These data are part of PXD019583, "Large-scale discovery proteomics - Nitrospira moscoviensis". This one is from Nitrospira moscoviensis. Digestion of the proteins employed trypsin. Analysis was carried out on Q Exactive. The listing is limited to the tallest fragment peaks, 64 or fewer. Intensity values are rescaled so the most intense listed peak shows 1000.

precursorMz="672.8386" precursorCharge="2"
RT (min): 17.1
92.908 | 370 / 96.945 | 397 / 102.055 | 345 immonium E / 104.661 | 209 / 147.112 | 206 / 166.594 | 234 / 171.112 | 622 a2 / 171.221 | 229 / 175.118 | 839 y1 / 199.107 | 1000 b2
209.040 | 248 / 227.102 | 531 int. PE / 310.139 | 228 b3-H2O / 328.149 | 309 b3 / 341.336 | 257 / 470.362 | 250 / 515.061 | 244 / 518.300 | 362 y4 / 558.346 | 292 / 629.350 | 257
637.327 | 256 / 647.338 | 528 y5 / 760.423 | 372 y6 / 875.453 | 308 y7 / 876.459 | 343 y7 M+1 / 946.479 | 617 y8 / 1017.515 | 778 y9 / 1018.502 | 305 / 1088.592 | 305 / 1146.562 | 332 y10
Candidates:
- TPEAADIEQSKR, probability 99%
PTMs: none; Precursor mass error: -4.1 ppm; Share of listed intensity explained: 65%; Bonds covered: 8 of 11; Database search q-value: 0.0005; Protein: Putative Trehalose-phosphatase (NITMOv2_2495, A0A0K2GD95); Species: Nitrospira moscoviensis; Neutral mass: 1343.663 Da; Stretches of unproven order: T1-P2, Q9-K11